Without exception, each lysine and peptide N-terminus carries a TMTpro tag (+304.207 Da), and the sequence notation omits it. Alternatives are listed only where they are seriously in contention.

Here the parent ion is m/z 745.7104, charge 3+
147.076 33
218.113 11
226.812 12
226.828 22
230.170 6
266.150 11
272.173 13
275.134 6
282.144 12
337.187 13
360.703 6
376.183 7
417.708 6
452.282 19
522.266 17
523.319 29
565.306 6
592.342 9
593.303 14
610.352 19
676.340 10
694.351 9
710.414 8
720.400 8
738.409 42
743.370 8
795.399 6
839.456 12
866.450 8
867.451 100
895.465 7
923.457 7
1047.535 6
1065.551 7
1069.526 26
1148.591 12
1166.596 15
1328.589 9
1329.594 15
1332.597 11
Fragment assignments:
147.076	y1
218.113	y2
275.134	y3
376.183	y4
1069.526	y12
452.282	b1
523.319	b2
610.352	b3
738.409	b4
867.451	b5
1065.551	b7
1166.596	b8
592.342	b3-H2O
720.400	b4-H2O
1047.535	b7-H2O
1148.591	b8-H2O
710.414	a4
839.456	a5
266.150	int. PPA
337.187	int. PPAA
522.266	int. PPAAGQ
Top hit: FASQEPTTPPAAGQATTGAQ
Match probability: 99%
Other candidates: none
Modifications: only the fixed ones
Elemental formula: C90[13C]7H152N24[15N]2O34
Theoretical neutral mass: 2234.1140 Da
Bonds covered: 11 of 19
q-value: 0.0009
Observed mass: 2234.109 Da

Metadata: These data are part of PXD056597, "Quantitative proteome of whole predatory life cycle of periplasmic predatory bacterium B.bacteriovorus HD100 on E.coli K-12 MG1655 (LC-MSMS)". Species sampled: Bdellovibrio bacteriovorus HD100. Sample conditions: strain: HD100 and K-12 MG1655; material: cell pellet; genotype: wild type; medium: Ca/HEPES buffer. Digestion was done with trypsin. The spectra were recorded on Orbitrap Fusion Lumos.